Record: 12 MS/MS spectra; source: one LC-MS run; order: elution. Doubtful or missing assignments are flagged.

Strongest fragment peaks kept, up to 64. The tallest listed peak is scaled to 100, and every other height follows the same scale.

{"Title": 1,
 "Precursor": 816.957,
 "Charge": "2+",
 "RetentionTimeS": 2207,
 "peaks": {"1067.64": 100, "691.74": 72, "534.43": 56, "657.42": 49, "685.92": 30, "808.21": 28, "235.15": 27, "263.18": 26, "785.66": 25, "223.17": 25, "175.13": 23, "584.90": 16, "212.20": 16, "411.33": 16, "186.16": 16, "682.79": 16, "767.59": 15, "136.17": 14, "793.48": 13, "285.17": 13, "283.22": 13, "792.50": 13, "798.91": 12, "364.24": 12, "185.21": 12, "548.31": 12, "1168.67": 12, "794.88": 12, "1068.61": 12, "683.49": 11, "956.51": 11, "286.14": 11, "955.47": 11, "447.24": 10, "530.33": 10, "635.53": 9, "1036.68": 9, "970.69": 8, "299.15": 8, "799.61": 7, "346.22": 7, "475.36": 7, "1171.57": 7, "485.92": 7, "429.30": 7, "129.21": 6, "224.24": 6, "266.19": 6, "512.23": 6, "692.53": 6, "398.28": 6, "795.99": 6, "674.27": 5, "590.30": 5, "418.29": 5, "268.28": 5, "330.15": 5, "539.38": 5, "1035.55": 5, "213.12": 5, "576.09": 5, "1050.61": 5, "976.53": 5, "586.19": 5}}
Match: VYTTTPK(+57.02)KPNSALR (moderate) / VYTTTPKK(+57.02)PNSALR (very weak)
Too few site-determining ions to place the modification firmly.
Precursor neutral mass: 1631.899 Da
Fragment matches for the leading candidate:
175.13	y_1
657.42	y_6
970.69	y_8
485.92	y_8++
1067.64	y_9
534.43	y_9++
1168.67	y_10
584.90	y_10++
685.92	y_12++
263.18	b_2
364.24	b_3
976.53	b_8
429.30	y_4-NH3
1050.61	y_9-NH3
346.22	b_3-H2O
447.24	b_4-H2O
548.31	b_5-H2O
235.15	a_2
635.53	y_11++ or a_6
767.59	y_13++ or y_7-H2O
808.21	prec-H2O++
136.17	Imm-Y
1068.61	y_9 isotope

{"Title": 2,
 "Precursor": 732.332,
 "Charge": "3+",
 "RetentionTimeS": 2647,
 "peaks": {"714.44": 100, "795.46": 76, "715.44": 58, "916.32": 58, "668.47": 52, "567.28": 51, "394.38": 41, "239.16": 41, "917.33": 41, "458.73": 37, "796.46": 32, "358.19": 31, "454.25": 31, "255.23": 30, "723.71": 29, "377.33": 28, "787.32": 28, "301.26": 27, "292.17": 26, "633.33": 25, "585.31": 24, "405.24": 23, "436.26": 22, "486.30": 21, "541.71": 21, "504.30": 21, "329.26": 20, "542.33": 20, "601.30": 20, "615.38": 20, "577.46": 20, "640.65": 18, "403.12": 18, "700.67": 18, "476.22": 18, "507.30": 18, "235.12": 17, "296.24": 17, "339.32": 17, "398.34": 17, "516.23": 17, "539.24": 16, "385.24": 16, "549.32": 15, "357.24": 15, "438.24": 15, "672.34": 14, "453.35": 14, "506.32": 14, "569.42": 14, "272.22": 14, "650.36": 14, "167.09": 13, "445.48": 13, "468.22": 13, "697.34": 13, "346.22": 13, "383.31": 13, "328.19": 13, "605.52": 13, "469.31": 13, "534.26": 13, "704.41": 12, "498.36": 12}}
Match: (+26.02)-HGHNEADEPSATQPLM(+15.99)YQK (moderate)
Precursor neutral mass: 2193.974 Da
Fragment matches:
438.24	y_3
585.31	y_4
795.46	y_6
398.34	y_6++
358.19	b_3
601.30	b_5
301.26	b_5++
672.34	b_6
787.32	b_7
394.38	b_7++
916.32	b_8
458.73	b_8++
507.30	b_9++
567.28	y_4-H2O
454.25	b_4-H2O
498.36	b_9-H2O++
577.46	b_11-H2O++
796.46	y_6 isotope
917.33	b_8 isotope

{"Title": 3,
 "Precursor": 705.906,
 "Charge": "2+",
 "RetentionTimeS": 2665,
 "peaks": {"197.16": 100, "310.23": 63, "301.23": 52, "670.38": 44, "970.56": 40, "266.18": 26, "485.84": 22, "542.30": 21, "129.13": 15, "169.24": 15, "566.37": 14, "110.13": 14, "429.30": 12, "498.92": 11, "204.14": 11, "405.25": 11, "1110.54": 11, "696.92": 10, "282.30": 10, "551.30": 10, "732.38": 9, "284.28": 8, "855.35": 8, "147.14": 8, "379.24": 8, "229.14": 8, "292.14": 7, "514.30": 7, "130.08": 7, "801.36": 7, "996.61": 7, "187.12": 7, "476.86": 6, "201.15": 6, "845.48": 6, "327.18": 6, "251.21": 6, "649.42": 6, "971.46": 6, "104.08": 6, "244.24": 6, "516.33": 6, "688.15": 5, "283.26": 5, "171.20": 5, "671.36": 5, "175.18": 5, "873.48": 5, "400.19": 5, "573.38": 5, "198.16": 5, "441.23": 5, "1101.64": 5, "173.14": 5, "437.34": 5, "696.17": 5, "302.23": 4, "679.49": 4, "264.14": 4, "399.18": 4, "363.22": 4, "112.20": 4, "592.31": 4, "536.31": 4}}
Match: (+26.02)-IGIMPGHIHKPGK (moderate)
Precursor neutral mass: 1409.797 Da
Fragment matches:
147.14	y_1
204.14	y_2
301.23	y_3
429.30	y_4
566.37	y_5
679.49	y_6
873.48	y_8
437.34	y_8++
970.56	y_9
485.84	y_9++
1101.64	y_10
551.30	y_10++
197.16	b_2
310.23	b_3
441.23	b_4
732.38	b_7
845.48	b_8
1110.54	b_10
129.13	y_1-H2O
187.12	y_2-NH3
292.14	b_3-H2O
112.20	a_1
169.24	a_2
282.30	a_3
696.92	prec-H2O++
104.08	Imm-M
110.13	Imm-H
971.46	y_9 isotope

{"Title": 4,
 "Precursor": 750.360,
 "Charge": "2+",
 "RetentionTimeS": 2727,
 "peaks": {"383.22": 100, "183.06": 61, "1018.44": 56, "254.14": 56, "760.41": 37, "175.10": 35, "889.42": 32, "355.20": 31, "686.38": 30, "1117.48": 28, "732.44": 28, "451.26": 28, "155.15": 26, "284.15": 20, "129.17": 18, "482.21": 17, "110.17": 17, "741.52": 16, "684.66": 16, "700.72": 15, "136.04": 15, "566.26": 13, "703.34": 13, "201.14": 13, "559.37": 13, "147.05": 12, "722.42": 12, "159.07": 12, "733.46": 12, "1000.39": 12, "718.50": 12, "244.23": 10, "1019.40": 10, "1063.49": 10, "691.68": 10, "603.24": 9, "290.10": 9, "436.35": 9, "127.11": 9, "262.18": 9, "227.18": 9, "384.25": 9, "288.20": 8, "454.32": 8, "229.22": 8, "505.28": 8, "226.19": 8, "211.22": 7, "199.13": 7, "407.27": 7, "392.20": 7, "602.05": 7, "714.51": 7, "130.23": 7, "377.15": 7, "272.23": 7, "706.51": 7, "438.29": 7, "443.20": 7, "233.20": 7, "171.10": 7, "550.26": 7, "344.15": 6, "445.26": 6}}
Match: (+26.02)-VGAEVEEGHDYIR (strong)
Modified residues: an acetaldehyde adduct on the N-terminus; Monoisotopic mass: 1498.7052 Da; Explained intensity: 66%; Precursor neutral mass: 1498.705 Da; Residues whose order the peaks leave open: V1-G2
Fragment matches:
175.10	y_1
288.20	y_2
451.26	y_3
566.26	y_4
703.34	y_5
760.41	y_6
889.42	y_7
445.26	y_7++
1018.44	y_8
1117.48	y_9
559.37	y_9++
183.06	b_2
254.14	b_3
383.22	b_4
482.21	b_5
686.38	y_5-NH3
436.35	y_7-H2O++
1000.39	y_8-H2O
550.26	y_9-H2O++
155.15	a_2
226.19	a_3
355.20	a_4
454.32	a_5
741.52	prec-H2O++
110.17	Imm-H
136.04	Imm-Y
384.25	b_4 isotope
1019.40	y_8 isotope

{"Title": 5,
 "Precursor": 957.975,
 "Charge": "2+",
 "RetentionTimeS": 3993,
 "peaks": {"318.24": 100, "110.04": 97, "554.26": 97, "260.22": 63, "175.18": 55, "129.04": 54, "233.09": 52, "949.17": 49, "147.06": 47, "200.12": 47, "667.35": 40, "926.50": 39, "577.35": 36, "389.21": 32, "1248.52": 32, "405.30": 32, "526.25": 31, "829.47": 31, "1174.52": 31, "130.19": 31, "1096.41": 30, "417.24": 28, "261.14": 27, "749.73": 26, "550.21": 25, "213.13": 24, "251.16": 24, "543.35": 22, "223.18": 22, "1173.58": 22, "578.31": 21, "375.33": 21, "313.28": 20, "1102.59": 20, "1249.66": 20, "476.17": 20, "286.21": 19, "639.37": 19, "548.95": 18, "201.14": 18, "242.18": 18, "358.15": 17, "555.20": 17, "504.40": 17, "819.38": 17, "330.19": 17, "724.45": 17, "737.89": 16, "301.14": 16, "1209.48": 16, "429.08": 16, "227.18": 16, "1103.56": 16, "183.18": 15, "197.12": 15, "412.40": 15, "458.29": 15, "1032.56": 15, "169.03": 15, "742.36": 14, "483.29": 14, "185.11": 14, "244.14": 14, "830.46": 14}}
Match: (+26.02)-AYGVHLGQEDLETTDLK (strong)
Modified residues: an acetaldehyde adduct on the N-terminus; Monoisotopic mass: 1913.9371 Da; Explained intensity: 60%; Precursor neutral mass: 1913.935 Da; Residues whose order the peaks leave open: A1-Y2, Q8-D10
Fragment matches:
147.06	y_1
260.22	y_2
375.33	y_3
476.17	y_4
577.35	y_5
819.38	y_7
1248.52	y_11
261.14	b_2
318.24	b_3
417.24	b_4
554.26	b_5
667.35	b_6
724.45	b_7
1096.41	b_10
548.95	b_10++
1209.48	b_11
129.04	y_1-H2O
242.18	y_2-H2O
358.15	y_3-NH3
458.29	y_4-H2O
1173.58	y_10-H2O
244.14	b_2-NH3
301.14	b_3-NH3
233.09	a_2
389.21	a_4
526.25	a_5
639.37	a_6
949.17	prec-H2O++
110.04	Imm-H
555.20	b_5 isotope
1249.66	y_11 isotope

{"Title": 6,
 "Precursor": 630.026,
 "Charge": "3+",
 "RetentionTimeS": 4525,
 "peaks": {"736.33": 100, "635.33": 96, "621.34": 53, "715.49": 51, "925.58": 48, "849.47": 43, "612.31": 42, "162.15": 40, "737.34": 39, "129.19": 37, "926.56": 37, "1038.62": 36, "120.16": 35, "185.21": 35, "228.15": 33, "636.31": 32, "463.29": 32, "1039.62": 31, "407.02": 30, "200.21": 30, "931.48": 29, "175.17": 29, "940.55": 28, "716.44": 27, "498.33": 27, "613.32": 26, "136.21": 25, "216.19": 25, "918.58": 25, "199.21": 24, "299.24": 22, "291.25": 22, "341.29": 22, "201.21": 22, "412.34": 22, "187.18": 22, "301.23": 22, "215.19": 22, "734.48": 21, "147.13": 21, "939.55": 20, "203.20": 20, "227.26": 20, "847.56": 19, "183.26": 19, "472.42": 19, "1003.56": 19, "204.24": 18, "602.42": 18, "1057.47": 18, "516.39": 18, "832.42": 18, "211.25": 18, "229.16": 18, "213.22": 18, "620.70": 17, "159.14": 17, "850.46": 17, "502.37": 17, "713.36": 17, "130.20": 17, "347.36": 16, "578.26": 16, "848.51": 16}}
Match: KLAMLSAPLLITGDTGTGK as its M+1 isotope (very strong)
Modified residues: none; Monoisotopic mass: 1886.0547 Da; Explained intensity: 36%; Precursor neutral mass: 1887.056 Da (M+1 peak); Residues whose order the peaks leave open: K1-A7, T15-G18
Fragment matches:
147.13	y_1
463.29	y_5
578.26	y_6
635.33	y_7
736.33	y_8
849.47	y_9
715.49	b_7
407.02	b_8++
925.58	b_9
1038.62	b_10
129.19	y_1-H2O
832.42	y_9-NH3
636.31	y_7 isotope
716.44	b_7 isotope
737.34	y_8 isotope
850.46	y_9 isotope

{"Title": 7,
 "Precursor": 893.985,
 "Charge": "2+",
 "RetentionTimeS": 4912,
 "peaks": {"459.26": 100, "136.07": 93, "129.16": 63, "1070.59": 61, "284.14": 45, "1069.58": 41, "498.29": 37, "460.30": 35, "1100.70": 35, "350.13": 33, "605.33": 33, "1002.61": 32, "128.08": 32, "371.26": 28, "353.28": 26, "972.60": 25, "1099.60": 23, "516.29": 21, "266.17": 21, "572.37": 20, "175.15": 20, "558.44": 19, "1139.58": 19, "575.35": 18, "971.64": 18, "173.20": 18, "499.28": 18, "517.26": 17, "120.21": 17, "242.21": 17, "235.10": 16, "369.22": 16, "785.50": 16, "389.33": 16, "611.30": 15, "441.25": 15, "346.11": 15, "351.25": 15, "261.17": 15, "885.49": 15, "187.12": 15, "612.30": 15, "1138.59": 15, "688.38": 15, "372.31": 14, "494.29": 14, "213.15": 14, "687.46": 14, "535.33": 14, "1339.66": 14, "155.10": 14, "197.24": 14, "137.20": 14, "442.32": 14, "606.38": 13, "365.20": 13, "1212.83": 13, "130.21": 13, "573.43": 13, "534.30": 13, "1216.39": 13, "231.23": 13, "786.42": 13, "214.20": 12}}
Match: (+42.01)-LQSYALPTALDIPTNK (strong)
Modified residues: acetylation on the N-terminus; Monoisotopic mass: 1785.9513 Da; Explained intensity: 48%; Precursor neutral mass: 1785.955 Da; Residues whose order the peaks leave open: L1-Q2, T8-L10, P13-T14, N15-K16
Fragment matches:
261.17	y_2
459.26	y_4
572.37	y_5
687.46	y_6
972.60	y_9
1069.58	y_10
535.33	y_10++
284.14	b_2
371.26	b_3
534.30	b_4
605.33	b_5
1100.70	b_10
129.16	y_1-H2O
441.25	y_4-H2O
266.17	b_2-H2O
353.28	b_3-H2O
516.29	b_4-H2O
128.08	a_1
136.07	Imm-Y
460.30	y_4 isotope
606.38	b_5 isotope

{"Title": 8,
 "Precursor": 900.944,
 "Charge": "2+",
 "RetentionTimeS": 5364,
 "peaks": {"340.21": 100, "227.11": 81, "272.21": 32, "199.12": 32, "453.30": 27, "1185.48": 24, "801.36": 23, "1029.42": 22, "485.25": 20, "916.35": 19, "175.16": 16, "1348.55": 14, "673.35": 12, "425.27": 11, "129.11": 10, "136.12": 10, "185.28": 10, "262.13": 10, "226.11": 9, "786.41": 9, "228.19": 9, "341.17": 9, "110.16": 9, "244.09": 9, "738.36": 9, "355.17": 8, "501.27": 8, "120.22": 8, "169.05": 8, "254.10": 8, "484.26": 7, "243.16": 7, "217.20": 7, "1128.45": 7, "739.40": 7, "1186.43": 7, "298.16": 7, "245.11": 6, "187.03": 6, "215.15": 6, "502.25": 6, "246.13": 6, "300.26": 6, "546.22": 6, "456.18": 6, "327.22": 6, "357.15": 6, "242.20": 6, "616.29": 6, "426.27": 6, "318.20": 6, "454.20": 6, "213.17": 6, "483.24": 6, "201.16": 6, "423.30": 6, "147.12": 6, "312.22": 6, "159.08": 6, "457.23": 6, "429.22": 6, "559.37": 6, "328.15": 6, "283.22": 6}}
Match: (+26.02)-AELLYGVIDNSDFYR (strong)
Modified residues: an acetaldehyde adduct on the N-terminus; Monoisotopic mass: 1799.8730 Da; Explained intensity: 57%; Precursor neutral mass: 1799.873 Da; Residues whose order the peaks leave open: A1-E2, N10-D12, F13-Y14
Fragment matches:
175.16	y_1
485.25	y_3
801.36	y_6
916.35	y_7
1029.42	y_8
1128.45	y_9
1185.48	y_10
1348.55	y_11
227.11	b_2
340.21	b_3
453.30	b_4
616.29	b_5
673.35	b_6
199.12	a_2
312.22	a_3
425.27	a_4
120.22	Imm-F
136.12	Imm-Y
454.20	b_4 isotope
1186.43	y_10 isotope

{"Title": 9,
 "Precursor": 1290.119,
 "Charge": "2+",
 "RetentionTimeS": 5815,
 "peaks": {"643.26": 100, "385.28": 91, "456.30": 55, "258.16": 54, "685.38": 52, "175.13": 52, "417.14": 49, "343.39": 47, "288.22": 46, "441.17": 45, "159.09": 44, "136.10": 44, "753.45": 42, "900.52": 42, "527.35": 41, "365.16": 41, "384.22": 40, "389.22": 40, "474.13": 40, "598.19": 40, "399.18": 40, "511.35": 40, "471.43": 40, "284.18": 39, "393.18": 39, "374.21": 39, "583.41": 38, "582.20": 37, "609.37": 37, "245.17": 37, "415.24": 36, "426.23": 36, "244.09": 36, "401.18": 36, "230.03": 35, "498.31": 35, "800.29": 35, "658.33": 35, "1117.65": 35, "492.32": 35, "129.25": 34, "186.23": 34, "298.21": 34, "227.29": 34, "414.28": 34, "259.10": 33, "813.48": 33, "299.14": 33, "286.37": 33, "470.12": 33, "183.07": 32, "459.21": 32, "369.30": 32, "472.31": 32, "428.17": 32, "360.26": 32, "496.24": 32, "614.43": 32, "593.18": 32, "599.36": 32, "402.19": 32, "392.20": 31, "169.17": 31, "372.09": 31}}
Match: ANLDLASVTPELDM(+15.99)YDQNWPIR as its M+2 isotope (strong)
Modified residues: oxidation on M14; Monoisotopic mass: 2576.2217 Da; Explained intensity: 19%; Precursor neutral mass: 2578.223 Da (M+2 peak); Residues whose order the peaks leave open: A1-N2, L3-D4, A6-D16, Q17-W19
Fragment matches:
175.13	y_1
288.22	y_2
385.28	y_3
813.48	y_6
186.23	b_2
414.28	b_4
527.35	b_5
685.38	y_5 or b_7
136.10	Imm-Y
159.09	Imm-W

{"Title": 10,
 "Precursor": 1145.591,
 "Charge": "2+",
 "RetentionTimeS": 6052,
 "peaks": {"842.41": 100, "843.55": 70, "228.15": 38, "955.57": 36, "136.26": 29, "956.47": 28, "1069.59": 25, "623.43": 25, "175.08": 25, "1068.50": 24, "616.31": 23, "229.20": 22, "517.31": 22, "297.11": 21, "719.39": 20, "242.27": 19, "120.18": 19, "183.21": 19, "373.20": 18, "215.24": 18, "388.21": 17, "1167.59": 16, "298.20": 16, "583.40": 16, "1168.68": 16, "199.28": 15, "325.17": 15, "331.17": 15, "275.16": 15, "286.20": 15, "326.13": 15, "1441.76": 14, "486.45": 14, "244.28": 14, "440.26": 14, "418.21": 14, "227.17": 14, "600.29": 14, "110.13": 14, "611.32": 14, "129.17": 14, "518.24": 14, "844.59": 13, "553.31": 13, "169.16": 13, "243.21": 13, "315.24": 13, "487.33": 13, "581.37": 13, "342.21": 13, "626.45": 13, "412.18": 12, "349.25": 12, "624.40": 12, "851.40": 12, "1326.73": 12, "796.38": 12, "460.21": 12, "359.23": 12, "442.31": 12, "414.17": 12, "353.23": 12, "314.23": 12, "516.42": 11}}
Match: INSFC(+57.02)NIDSAVLLPEVWVGR as its M+1 isotope (very strong)
Modified residues: carbamidomethylation on C5; Monoisotopic mass: 2288.1623 Da; Explained intensity: 40%; Precursor neutral mass: 2289.167 Da (M+1 peak); Residues whose order the peaks leave open: I1-N2, F4-A10, P14-E15, V18-G19
Fragment matches:
175.08	y_1
331.17	y_3
517.31	y_4
616.31	y_5
842.41	y_7
955.57	y_8
1068.50	y_9
1167.59	y_10
228.15	b_2
315.24	b_3
314.23	y_3-NH3
297.11	b_3-H2O
719.39	b_6-NH3
120.18	Imm-F
843.55	y_7 isotope
956.47	y_8 isotope

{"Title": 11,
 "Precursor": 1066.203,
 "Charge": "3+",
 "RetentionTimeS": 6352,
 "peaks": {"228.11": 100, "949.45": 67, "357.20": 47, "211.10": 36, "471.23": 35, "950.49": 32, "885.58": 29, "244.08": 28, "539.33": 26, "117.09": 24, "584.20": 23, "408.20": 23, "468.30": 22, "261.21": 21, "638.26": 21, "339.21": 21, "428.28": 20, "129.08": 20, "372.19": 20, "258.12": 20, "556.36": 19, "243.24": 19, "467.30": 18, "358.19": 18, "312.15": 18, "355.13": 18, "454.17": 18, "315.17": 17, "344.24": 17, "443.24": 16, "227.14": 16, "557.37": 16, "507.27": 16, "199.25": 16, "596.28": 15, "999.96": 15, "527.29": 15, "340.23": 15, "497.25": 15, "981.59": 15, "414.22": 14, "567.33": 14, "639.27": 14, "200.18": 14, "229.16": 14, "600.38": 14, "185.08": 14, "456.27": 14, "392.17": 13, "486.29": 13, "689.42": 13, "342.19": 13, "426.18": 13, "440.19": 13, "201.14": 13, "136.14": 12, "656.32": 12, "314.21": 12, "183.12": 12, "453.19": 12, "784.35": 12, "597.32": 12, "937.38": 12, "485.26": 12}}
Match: VQENIEAVNTVLEEIDAHEIPTLMVM(+15.99)NK as its M+1 isotope (moderate) / VQENIEAVNTVLEEIDAHEIPTLM(+15.99)VMNK as its M+1 isotope (very weak)
Too few site-determining ions to place the modification firmly.
Precursor neutral mass: 3195.587 Da (M+1 peak)
Fragment matches for the leading candidate:
261.21	y_2
408.20	y_3
507.27	y_4
638.26	y_5
949.45	y_8
596.28	y_10++
999.96	y_17++
228.11	b_2
357.20	b_3
471.23	b_4
584.20	b_5
784.35	b_7
129.08	y_1-H2O
244.08	y_2-NH3
211.10	b_2-NH3
339.21	b_3-H2O
453.19	b_4-H2O
454.17	b_4-NH3
443.24	a_4
950.49	y_8 isotope

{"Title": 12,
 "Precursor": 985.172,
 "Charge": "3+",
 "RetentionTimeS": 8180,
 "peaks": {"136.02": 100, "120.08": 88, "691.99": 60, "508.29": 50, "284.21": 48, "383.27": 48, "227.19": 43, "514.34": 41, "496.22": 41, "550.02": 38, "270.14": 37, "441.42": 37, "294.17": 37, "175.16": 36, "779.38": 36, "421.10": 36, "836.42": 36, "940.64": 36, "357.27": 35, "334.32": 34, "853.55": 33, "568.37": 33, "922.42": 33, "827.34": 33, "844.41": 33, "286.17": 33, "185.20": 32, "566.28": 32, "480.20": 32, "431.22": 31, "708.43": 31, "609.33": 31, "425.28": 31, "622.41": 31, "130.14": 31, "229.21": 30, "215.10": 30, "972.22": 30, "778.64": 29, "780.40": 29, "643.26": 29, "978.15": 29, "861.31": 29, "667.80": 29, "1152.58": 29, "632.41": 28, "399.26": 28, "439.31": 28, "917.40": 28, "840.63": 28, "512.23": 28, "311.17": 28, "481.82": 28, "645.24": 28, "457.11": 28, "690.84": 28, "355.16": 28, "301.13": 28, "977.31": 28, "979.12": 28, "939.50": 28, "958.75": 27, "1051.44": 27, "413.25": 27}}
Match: EPIVFQANQALYAQLNTSQQSIFWR as its M+1 isotope (strong)
Modified residues: none; Monoisotopic mass: 2951.4930 Da; Explained intensity: 25%; Precursor neutral mass: 2952.494 Da (M+1 peak); Residues whose order the peaks leave open: E1-P2, I3-V4, F5-L15, S18-Q19, F23-W24
Fragment matches:
175.16	y_1
508.29	y_3
311.17	y_4++
708.43	y_5
836.42	y_6
1051.44	y_8
1152.58	y_9
227.19	b_2
439.31	b_4
844.41	b_15++
778.64	b_14-H2O++
120.08	Imm-F
136.02	Imm-Y

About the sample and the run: The sample was prepared from Salmonella phage SPN3US. enzyme=trypsin. Spectra from Orbitrap Fusion Lumos. Fragment m/z values are accurate only to about 0.5.